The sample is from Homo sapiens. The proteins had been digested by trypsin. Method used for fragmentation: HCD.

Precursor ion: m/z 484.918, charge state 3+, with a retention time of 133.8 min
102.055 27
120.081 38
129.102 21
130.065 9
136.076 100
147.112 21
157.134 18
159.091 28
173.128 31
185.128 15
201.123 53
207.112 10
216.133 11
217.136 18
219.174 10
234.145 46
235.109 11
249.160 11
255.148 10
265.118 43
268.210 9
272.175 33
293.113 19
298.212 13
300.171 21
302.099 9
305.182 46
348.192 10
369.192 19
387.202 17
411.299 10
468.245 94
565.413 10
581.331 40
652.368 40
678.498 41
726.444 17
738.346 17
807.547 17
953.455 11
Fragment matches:
147.112: y1 +K
234.145: y2 +S
305.182: y3 +A
468.245: y4 +Y
581.331: y5 +I
652.368: y6 +A
953.455: y9 +N[Deamidated]GE
300.171: b2 +WL
387.202: b3 +S
129.102: y1-18
216.133: y2-18
369.192: b3-18
272.175: a2
157.134: int AI-28
173.128: int LS-28
185.128: int AI
201.123: int LS
207.112: int YA-28
235.109: int YA
302.099: int N[Deamidated]GE
348.192: int AIY
102.055: imm E
136.076: imm Y
159.091: imm W
Best hit: WLSIN[Deamidated]GEAIYASK [99%]
Molecular formula: C67H101N15O21; Calculated mass: 1451.7296 Da; Explained intensity: 71%; Protein's organism: Homo sapiens; Neutral mass: 1451.732 Da; Order taken from the database: W1-L2, N5-E7